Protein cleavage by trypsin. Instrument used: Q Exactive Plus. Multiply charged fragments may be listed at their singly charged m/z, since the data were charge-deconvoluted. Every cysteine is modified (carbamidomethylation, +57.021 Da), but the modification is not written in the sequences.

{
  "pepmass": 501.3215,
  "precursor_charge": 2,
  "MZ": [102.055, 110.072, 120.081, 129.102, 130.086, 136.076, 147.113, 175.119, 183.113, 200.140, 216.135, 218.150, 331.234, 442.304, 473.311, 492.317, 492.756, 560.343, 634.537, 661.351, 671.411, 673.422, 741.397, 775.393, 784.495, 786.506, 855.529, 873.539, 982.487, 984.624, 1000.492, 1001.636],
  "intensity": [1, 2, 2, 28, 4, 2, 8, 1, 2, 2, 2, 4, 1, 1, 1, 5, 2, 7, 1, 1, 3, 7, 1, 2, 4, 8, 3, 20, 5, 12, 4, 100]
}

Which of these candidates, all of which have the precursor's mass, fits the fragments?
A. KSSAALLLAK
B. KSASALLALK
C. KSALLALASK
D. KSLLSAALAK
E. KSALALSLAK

D (KSLLSAALAK). Counting the matched b and y ions gives 9 for A, 7 for B, 5 for C, 13 for D and 9 for E.

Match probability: 99%
Peaks accounted for: {"147.113": "y1", "218.150": "y2", "331.234": "y3", "473.311": "y5", "560.343": "y6", "673.422": "y7", "786.506": "y8", "873.539": "y9", "216.135": "b2", "442.304": "b4", "671.411": "b7", "784.495": "b8", "855.529": "b9", "129.102": "y1-H2O", "130.086": "y1-NH3", "200.140": "y2-H2O", "492.317": "precursor-H2O++", "1001.636": "precursor"}